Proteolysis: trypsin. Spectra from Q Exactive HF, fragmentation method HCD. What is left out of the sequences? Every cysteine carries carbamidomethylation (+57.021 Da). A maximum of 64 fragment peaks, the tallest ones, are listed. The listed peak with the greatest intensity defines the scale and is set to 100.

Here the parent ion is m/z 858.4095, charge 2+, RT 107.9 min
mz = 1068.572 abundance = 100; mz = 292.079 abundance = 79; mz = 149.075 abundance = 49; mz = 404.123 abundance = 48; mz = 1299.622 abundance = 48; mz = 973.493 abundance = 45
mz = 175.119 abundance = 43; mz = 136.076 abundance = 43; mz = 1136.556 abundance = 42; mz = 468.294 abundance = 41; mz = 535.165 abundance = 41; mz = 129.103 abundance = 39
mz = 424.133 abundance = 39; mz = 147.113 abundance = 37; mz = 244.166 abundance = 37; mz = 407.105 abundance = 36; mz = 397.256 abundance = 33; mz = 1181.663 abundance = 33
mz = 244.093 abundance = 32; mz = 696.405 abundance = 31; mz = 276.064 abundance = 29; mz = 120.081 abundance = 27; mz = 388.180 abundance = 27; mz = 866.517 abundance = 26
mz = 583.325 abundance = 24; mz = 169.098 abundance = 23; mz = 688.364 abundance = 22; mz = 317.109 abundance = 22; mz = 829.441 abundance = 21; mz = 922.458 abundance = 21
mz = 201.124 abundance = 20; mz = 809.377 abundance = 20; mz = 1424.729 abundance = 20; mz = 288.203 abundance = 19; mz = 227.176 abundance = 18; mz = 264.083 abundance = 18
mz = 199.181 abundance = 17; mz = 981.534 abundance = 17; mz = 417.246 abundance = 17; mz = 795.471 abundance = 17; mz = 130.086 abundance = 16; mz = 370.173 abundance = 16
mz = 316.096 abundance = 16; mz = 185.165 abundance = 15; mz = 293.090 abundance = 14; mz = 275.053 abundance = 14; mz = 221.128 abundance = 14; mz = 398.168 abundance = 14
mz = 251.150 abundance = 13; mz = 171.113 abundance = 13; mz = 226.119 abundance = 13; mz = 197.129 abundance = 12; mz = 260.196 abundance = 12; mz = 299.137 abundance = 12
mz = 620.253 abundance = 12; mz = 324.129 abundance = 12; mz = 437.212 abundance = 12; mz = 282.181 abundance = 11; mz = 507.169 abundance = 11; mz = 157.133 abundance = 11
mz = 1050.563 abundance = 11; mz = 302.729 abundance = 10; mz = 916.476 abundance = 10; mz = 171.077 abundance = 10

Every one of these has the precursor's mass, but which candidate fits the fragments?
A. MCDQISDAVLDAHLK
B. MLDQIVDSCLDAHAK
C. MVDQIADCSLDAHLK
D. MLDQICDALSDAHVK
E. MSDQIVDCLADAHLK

A

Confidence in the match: 0.99
Peak labels: 129.103 [y1-H2O], 130.086 [y1-NH3], 147.113 [y1], 260.196 [y2], 264.083 [a2], 292.079 [b2], 324.129 [int DAH], 397.256 [y3], 404.123 [int CDQ], 407.105 [b3], 437.212 [int LDAH], 468.294 [y4], 507.169 [a4], 535.165 [b4], 583.325 [y5], 696.405 [y6], 795.471 [y7], 866.517 [y8], 981.534 [y9], 1050.563 [y10-H2O], 1068.572 [y10], 1181.663 [y11], 1424.729 [y13]